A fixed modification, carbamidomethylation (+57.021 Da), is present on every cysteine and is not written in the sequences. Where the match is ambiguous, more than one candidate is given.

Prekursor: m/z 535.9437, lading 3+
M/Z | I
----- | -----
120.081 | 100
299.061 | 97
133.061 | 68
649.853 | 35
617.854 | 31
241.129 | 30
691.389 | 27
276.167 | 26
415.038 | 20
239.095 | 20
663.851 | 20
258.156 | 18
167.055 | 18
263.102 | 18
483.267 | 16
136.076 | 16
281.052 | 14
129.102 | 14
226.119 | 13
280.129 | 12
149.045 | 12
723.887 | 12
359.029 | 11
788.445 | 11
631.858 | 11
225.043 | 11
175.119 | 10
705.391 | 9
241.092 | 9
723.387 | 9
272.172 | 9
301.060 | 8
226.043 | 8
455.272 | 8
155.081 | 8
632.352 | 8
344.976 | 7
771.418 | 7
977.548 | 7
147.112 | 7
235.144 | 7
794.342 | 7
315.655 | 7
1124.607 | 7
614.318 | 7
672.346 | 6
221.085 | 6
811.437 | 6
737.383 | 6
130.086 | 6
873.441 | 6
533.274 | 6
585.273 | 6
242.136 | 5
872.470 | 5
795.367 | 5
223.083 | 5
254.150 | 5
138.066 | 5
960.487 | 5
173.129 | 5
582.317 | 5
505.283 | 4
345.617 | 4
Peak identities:
133.061,y1 +N
280.129,y2 +F
533.274,y5 +PGV
788.445,y7 +VR
258.156,b2 +TR
483.267,b4 +PQ
242.136,b4++
315.655,b5++ +M[Oxidation]
614.318,b11++
663.851,b12++ +V
737.383,b13++ +F
263.102,y2-NH3
672.346,y6-NH3
771.418,y7-NH3
872.470,y8-NH3
241.129,b2-NH3
455.272,a4
254.150,int PGV
120.081,imm(F)
Putative peptide: TRPQM[Oxidation]STVRPGVFN, confident
Chemical formula: C68H112N22O21S
Mass error: -0.0 ppm
Share of listed intensity explained: 38%
Bond coverage: 8 of 13
Observed mass: 1604.809 Da
Cleavage: one end was not made by the enzyme

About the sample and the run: The sample: organism: Clostridium kluyveri-dominated enrichment culture; material: cell pellet; medium: mineral medium. The digestion used trypsin. The spectra come from Q Exactive, and fragmentation was by HCD.